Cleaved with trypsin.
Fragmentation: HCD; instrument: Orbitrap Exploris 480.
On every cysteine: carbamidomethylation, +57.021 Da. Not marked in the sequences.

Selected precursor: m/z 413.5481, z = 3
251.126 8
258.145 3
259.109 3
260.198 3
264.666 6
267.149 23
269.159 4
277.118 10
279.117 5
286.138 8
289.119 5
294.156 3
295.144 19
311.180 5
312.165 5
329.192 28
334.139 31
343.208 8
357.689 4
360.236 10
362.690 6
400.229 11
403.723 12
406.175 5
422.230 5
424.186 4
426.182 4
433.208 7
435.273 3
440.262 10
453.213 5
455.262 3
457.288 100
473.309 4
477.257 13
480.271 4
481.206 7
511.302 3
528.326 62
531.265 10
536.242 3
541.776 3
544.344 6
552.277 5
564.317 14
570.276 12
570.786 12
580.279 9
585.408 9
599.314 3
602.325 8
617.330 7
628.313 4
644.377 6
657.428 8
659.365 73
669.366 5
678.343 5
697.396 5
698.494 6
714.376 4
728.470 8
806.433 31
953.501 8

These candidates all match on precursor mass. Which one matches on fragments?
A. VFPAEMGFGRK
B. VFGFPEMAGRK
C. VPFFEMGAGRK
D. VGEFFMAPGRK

(D)
Per candidate, the matched b and y ions number 3 for A, 2 for B, 2 for C and 13 for D.

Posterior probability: 0.99
Explained peaks:
258.15	a3
259.11	int(EF-H2O)
264.67	y5++
267.15	int(FF-CO)
277.12	int(EF)
279.12	int(FM)
286.14	b3
295.14	int(FF)
311.18	int(PGR)
334.14	int(GEF)
343.21	y3-NH3
360.24	y3
403.72	y7++
406.18	int(EFF-H2O)
424.19	int(EFF)
426.18	int(FFM)
433.21	b4
440.26	y4-NH3
457.29	y4
477.26	y8++
481.21	int(GEFF)
511.30	y5-NH3
528.33	y5
541.78	y9++
580.28	b5
659.37	y6
806.43	y7
953.50	y8